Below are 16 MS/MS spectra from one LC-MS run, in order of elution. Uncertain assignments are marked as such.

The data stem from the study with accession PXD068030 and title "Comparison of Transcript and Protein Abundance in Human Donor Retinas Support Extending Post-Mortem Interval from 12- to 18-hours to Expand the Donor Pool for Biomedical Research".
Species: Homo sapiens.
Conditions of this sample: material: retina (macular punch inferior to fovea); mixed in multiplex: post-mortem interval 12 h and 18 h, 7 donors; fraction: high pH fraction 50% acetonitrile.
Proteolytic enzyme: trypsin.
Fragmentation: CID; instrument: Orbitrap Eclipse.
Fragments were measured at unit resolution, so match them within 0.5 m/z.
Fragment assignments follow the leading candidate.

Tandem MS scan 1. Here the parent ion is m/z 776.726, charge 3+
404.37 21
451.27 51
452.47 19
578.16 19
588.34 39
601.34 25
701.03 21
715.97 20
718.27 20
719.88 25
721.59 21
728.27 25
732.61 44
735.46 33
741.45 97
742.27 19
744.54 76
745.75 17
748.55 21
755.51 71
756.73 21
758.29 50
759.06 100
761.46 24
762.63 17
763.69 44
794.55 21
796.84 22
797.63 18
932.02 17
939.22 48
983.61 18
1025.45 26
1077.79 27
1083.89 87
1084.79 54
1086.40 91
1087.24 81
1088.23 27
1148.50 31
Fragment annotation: y1 451.27, y2 588.34, y3 735.46, y13^2+ 983.61, b4 601.34, b11^2+ 796.84, b13^2+ 939.22, y1 M+1 452.47
Top candidate: [TMTpro]-GPAAIEEC[Carbamidomethyl]C[Carbamidomethyl]NWFHK[TMTpro] via the M+1 peak [moderate, 75%]

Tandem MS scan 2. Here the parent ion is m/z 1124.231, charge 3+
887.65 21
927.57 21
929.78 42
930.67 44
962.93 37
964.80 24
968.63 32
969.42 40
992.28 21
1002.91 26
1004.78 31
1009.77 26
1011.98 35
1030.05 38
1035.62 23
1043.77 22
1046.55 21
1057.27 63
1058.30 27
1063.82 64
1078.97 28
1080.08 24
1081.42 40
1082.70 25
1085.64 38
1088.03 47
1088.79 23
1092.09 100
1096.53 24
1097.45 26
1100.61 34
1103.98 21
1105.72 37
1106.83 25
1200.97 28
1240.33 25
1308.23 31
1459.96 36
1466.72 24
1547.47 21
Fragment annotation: y11 1063.82, b17^2+ 927.57, b18^2+ 962.93, y11-NH3 1046.55
Top candidate: [TMTpro]-TGTTGQSGAESGTTEPSARVAGVTGTSAEVSGR [very low, 25%]; [TMTpro]-SHSTGGLQDTGNQSPLVSPSAMSSSAAGK[TMTpro] via the M+3 peak [very low, 10%]; [TMTpro]-SHSTGGLQDTGN[Deamidated]QSPLVSPSAMSSSAAGK[TMTpro] via the M+2 peak [very low, 10%]

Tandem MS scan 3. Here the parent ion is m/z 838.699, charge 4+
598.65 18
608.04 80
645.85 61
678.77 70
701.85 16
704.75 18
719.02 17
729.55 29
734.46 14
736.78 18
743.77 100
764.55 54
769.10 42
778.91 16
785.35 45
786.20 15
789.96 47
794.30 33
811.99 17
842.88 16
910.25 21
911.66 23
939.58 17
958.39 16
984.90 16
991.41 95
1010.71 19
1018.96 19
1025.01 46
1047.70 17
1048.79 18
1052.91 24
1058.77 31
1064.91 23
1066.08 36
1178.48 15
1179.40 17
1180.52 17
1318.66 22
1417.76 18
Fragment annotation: none
Top candidate: no reliable match

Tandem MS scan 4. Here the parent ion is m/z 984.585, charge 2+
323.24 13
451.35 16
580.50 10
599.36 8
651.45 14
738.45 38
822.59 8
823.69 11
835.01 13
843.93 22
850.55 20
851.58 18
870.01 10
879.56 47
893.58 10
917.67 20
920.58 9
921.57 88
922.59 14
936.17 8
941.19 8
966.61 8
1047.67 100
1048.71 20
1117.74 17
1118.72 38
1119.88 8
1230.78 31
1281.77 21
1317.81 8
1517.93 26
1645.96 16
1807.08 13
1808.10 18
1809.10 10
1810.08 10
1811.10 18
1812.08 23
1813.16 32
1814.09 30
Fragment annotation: y1 451.35, y2 580.50, y3 651.45, y4 738.45, y5 851.58, y7 1047.67, y8 1118.72, y9 1281.77, b5 850.55, b6 921.57, b8 1117.74, b9 1230.78, b10 1317.81, b12 1517.93, a5 822.59, a6 893.58, b6 M+1 922.59, y7 M+1 1048.71, y8 M+1 1119.88
Top candidate: [TMTpro]-PLATYAPVISAEK[TMTpro] [very high, 99%]
PTMs: a TMTpro tag on the N-terminus and a TMTpro tag on K13
Molecular formula: C79[13C]14H152N16[15N]4O25
Termini: one end was not made by the enzyme

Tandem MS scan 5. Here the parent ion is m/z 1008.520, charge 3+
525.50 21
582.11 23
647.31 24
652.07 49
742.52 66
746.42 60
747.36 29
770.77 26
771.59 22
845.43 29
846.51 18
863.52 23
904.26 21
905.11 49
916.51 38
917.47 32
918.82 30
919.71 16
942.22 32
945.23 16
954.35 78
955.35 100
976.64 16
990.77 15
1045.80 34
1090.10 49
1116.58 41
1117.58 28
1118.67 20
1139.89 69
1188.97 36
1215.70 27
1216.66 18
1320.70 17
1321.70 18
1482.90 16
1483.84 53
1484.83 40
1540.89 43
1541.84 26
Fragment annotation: y6 647.31, y7 746.42, y8 845.43, y9 916.51, y11 1116.58, y12 1215.70, y15 1482.90, y16^2+ 770.77, b6 863.52, b8^2+ 525.50, b9^2+ 582.11, b11 1320.70, b12 1483.84, b13 1540.89, b17^2+ 954.35, b22^2+ 1188.97, b17-H2O^2+ 945.23, y7 M+1 747.36, y8 M+1 846.51, y11 M+1 1117.58, y12 M+1 1216.66, b11 M+1 1321.70, b12 M+1 1484.83, b13 M+1 1541.84
Top candidate: [TMTpro]-DFPGAAGEISAYGPGLVSIAVVQDGDGR via the M+1 peak [very low, 25%]

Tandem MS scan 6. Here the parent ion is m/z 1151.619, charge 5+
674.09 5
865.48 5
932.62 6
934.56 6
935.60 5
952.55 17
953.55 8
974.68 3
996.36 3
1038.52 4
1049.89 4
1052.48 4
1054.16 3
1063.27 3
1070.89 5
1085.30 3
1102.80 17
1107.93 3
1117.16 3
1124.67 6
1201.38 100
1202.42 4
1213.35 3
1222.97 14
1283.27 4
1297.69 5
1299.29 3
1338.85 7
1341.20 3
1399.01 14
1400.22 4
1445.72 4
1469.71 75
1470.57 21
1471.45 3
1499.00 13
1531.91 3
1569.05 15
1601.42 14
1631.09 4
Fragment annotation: b8 1052.48
Top candidate: [TMTpro]-AFC[Carbamidomethyl]AGGLAPGWK[TMTpro]LLVQGHADSGEDRFETNFLLETGDIAFHIK[TMTpro]PR [very low, 30%]; [TMTpro]-LHYVVTEVQGPSITVEFSDC[Carbamidomethyl]K[TMTpro]ASLQLPM[Oxidation]EK[TMTpro]AIETALDC[Carbamidomethyl]LK[TMTpro] via the M+1 peak [very low, 5%]
Different peptides fit this precursor.

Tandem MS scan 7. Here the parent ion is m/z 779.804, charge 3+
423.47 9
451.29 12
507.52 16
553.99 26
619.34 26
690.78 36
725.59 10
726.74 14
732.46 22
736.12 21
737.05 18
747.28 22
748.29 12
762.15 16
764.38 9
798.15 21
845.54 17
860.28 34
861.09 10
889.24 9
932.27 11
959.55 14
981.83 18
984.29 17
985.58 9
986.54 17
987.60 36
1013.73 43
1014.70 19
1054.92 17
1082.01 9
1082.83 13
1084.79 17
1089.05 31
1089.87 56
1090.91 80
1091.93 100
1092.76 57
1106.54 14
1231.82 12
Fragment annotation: y6 1013.73, y6^2+ 507.52, y7 1084.79, y8 1231.82, y10^2+ 747.28, y12^2+ 860.28, y14^2+ 981.83, b3 619.34, b4 732.46, b5 845.54, b5^2+ 423.47, b6 959.55, b7 1106.54, b7^2+ 553.99, b12^2+ 984.29, y6 M+1 1014.70
Top candidate: [TMTpro]-AQDIINFFAPLK[TMTpro]PVR [very high, 99%]
PTMs: a TMTpro tag on the N-terminus and a TMTpro tag on K12
Molecular formula: C98[13C]14H179N23[15N]4O26
Termini: one end was not made by the enzyme

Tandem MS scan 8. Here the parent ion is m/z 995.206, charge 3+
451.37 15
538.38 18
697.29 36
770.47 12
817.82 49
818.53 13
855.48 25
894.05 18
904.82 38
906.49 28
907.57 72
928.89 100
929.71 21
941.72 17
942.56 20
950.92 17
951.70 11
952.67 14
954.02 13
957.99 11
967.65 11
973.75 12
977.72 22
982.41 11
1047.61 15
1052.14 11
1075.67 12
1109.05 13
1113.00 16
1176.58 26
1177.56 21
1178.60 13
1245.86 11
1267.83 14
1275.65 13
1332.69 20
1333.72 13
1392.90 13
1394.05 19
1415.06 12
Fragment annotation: y1 451.37, y2 538.38, y6 1047.61, y7 1176.58, y8 1275.65, y9 1332.69, b8 1075.67, b10 1245.86, b11 1392.90, b11^2+ 697.29, b15^2+ 855.48, b16^2+ 904.82, b5-H2O 770.47, b14-H2O^2+ 817.82, y7 M+1 1177.56, y9 M+1 1333.72
Top candidate: [TMTpro]-IVTVASSLGLFSTAGVEDYC[Carbamidomethyl]ASK[TMTpro] [high, 90%]
PTMs: a TMTpro tag on the N-terminus, carbamidomethylation on C20 and a TMTpro tag on K23
Molecular formula: C120[13C]14H217N27[15N]4O42S
Termini: one end was not made by the enzyme

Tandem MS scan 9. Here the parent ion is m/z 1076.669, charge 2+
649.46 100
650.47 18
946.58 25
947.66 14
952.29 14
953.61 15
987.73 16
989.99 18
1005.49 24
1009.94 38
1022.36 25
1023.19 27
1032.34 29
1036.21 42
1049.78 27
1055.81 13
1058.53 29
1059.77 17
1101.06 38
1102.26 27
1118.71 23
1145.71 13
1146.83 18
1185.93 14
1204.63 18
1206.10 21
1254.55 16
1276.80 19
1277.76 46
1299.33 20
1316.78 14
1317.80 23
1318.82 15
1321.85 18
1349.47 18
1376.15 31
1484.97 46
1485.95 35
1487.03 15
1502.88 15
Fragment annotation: y3 649.46, y7 1005.49, b6 946.58, b8 1146.83, b10 1316.78, b12 1502.88, y7-H2O 987.73, b12-H2O 1484.97, y3 M+1 650.47, b6 M+1 947.66, b12-H2O M+1 1485.95
Top candidate: [TMTpro]-STLLNILSGLSVPTK[TMTpro] via the M+1 peak [moderate, 80%]

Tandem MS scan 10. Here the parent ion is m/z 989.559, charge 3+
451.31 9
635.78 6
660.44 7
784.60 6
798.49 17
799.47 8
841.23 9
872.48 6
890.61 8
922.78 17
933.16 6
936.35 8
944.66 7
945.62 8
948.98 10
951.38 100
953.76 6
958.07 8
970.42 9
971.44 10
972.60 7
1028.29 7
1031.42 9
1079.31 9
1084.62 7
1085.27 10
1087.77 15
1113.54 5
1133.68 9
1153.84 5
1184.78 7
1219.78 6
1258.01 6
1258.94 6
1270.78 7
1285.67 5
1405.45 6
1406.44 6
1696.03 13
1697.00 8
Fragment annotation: y7 798.49, y10 1184.78, y11 1285.67, y15 1696.03, y20^2+ 1153.84, b4 660.44, b6 872.48, b8 1133.68, b9 1270.78, b12^2+ 784.60, b13^2+ 841.23, b15^2+ 971.44, b16^2+ 1028.29, b17^2+ 1084.62, y7 M+1 799.47, y15 M+1 1697.00
Top candidate: [TMTpro]-QGGLLVNFHPSILTC[Carbamidomethyl]LLPQLTSPR via the M+1 peak [high, 85%]
PTMs: a TMTpro tag on the N-terminus and carbamidomethylation on C15
Molecular formula: C128[13C]7H222N34[15N]2O36S

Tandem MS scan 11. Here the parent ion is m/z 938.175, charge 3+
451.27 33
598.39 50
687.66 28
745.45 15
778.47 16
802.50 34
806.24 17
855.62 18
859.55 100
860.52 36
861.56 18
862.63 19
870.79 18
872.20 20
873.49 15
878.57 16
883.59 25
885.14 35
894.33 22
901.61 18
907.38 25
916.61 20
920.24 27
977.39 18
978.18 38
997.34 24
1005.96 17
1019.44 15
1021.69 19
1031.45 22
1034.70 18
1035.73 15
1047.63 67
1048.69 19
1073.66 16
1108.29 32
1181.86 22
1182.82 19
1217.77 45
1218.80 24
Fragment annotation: y1 451.27, y2 598.39, y3 745.45, y4 802.50, y5 859.55, y7 1073.66, y14^2+ 883.59, b4 778.47, b7 1047.63, b9 1217.77, b14^2+ 870.79, b16^2+ 977.39, b17^2+ 1005.96, b18^2+ 1034.70, b19^2+ 1108.29, b20^2+ 1181.86, y5 M+1 860.52, b7 M+1 1048.69, b9 M+1 1218.80
Top candidate: [TMTpro]-C[Carbamidomethyl]LSLGLVGLSFC[Carbamidomethyl]GADVGGFFK[TMTpro] [high, 90%]
PTMs: a TMTpro tag on the N-terminus, carbamidomethylation on C1, carbamidomethylation on C12 and a TMTpro tag on K21
Molecular formula: C116[13C]14H204N26[15N]4O34S2
Termini: one end was not made by the enzyme

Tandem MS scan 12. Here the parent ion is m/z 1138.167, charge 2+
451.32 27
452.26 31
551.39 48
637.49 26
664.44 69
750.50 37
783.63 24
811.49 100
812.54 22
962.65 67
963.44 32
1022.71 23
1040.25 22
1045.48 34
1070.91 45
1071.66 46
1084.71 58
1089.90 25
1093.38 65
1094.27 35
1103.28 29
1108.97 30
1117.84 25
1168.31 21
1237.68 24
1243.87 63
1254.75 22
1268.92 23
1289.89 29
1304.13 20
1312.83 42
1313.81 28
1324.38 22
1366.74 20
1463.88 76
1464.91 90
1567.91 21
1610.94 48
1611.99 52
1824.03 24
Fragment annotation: y1 451.32, y2 637.49, y3 750.50, y5 962.65, y8 1366.74, y9 1463.88, y10 1610.94, b1 452.26, b2 551.39, b3 664.44, b4 811.49, b8 1312.83, b12 1824.03, a4 783.63, b4 M+1 812.54, b8 M+1 1313.81, y10 M+1 1611.99
Top candidate: [TMTpro]-FVIFPIQYPDIWK[TMTpro] via the M+1 peak [very high, 99%]
PTMs: a TMTpro tag on the N-terminus and a TMTpro tag on K13
Molecular formula: C102[13C]14H170N18[15N]4O24

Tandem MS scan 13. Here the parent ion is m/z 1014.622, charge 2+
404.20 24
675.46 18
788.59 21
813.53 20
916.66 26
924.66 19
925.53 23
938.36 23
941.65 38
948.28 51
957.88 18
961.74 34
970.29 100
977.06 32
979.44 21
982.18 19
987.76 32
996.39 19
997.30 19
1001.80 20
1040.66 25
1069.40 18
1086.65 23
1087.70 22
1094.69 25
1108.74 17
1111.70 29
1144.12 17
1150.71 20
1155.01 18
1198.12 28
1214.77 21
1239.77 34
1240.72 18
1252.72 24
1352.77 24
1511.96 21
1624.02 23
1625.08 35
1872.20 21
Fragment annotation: y8 813.53, y9 941.65, y10 1040.66, y11 1111.70, y12 1239.77, y13 1352.77, y16 1624.02, b1 404.20, b4 675.46, b5 788.59, b6 916.66, b7 987.76, b8 1086.65, b9 1214.77, y9-NH3 924.66, y11-NH3 1094.69, y12 M+1 1240.72
Top candidate: [TMTpro]-VLSALQAVQGLLVAQGR via the M+1 peak [high, 90%]
PTMs: a TMTpro tag on the N-terminus
Molecular formula: C84[13C]7H160N24[15N]2O25

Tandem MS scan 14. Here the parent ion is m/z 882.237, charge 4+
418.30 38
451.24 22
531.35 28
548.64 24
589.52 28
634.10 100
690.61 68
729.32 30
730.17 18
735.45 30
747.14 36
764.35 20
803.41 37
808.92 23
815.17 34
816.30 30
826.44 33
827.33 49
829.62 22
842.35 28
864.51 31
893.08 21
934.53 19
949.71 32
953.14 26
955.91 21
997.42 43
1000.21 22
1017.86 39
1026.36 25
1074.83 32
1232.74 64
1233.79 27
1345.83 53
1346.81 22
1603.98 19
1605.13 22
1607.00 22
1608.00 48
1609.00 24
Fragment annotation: y1 451.24, y11^2+ 729.32, y12^2+ 764.35, y13^2+ 815.17, y15^2+ 953.14, y16^2+ 1017.86, b11^2+ 634.10, b12^2+ 690.61, b13^2+ 747.14, b15^2+ 893.08, b16^2+ 949.71, b17^2+ 1000.21, b14-H2O 1603.98, b14-H2O M+1 1605.13
Top candidate: [TMTpro]-VGATAAVYSAAILEYLTAEVLELAGNASK[TMTpro] and a sodium ion in place of a proton (+21.982 Da), position not fixed by the fragments [low, 40%]; [TMTpro]-ESPEPDC[Carbamidomethyl]QK[TMTpro]QFQAAVSVIQNLPK[TMTpro] [very low, 10%]
Different peptides fit this precursor.

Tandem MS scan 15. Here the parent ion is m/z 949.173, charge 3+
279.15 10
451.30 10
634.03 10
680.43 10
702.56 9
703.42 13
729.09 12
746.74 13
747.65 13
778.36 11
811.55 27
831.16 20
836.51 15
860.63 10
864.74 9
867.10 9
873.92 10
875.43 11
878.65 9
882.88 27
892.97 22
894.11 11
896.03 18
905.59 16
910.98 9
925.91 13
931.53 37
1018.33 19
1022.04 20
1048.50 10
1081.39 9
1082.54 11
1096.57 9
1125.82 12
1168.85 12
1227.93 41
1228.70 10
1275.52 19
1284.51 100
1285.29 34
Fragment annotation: y2 279.15, y7 811.55, y10 1096.57, b3 680.43, b13^2+ 875.43, b14^2+ 925.91, b16^2+ 1018.33, b17^2+ 1082.54, b18^2+ 1125.82, b20^2+ 1227.93, b21^2+ 1284.51, b12-H2O^2+ 831.16
Top candidate: [TMTpro]-DLFPLLEC[Carbamidomethyl]LSSVATALQSGFLPY [low, 60%]

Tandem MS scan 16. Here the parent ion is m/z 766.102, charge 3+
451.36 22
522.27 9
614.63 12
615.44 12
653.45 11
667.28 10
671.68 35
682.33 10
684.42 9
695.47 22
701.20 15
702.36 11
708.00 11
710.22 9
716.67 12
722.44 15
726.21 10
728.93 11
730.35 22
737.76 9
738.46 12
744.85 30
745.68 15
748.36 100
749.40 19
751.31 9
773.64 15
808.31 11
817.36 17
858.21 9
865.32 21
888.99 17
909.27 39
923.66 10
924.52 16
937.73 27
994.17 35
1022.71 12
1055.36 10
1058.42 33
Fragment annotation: y8 751.31, y9 808.31, b12^2+ 671.68, b13^2+ 744.85, b14^2+ 773.64, b15^2+ 817.36, b17^2+ 909.27, b18^2+ 937.73, b19^2+ 994.17, b20^2+ 1022.71, b21^2+ 1058.42
Top candidate: [TMTpro]-AGSVPSLAAGLLFGSLAGLGAY [low, 60%]